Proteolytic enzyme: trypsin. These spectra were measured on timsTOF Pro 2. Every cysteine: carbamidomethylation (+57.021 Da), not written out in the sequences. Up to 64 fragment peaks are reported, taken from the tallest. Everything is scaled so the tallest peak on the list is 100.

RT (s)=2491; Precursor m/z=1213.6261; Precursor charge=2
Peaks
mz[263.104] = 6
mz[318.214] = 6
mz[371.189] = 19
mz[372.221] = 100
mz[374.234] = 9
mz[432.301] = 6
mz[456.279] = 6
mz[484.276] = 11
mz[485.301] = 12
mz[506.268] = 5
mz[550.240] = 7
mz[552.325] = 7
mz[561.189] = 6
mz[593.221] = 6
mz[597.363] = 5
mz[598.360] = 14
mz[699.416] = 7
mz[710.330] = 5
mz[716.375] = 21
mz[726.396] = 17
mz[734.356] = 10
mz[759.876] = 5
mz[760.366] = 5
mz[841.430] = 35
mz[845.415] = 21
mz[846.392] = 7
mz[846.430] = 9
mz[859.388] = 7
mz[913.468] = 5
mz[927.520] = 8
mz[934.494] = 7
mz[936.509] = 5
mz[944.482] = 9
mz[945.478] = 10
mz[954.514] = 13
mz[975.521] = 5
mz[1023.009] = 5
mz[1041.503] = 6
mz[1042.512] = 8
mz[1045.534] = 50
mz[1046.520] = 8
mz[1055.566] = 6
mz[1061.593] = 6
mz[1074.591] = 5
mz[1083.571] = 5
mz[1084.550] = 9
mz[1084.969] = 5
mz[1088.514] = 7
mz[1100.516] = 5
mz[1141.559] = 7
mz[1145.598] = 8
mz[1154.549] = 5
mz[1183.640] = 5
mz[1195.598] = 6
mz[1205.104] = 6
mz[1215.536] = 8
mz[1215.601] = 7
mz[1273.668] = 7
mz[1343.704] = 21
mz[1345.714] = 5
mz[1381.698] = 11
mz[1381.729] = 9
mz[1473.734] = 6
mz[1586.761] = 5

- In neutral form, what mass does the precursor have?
  Take the m/z, subtract 1.00728, multiply what remains by 2, and you get 2425.238 Da.

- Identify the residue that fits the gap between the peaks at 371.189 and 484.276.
  Gap of 113.087 observed, consistent with residue mass 113.084 for leucine or isoleucine (L/I).

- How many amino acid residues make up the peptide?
  It contains 21 residues.

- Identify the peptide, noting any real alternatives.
  IQEIIEDLEAQVTVECAIPQK
Confidence: very high

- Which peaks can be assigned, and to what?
  371.189 = b3; 372.221 = y3; 456.279 = a4; 484.276 = b4; 485.301 = y4; 597.363 = b5; 716.375 = y6; 726.396 = b6; 841.430 = b7; 845.415 = y7; 936.509 = b8-H2O; 944.482 = y8; 945.478 = y8 isotope; 954.514 = b8; 1045.534 = y9; 1055.566 = a9; 1083.571 = b9; 1084.550 = y19-NH3²⁺; 1205.104 = p-NH3²⁺; 1343.704 = y12; 1381.729 = b12

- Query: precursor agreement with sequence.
  Compared with the calculated m/z (1213.6278), the error amounts to -1.4 ppm.

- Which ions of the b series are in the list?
  b3, b4, b5, b6, b7, b8, b9 and b12.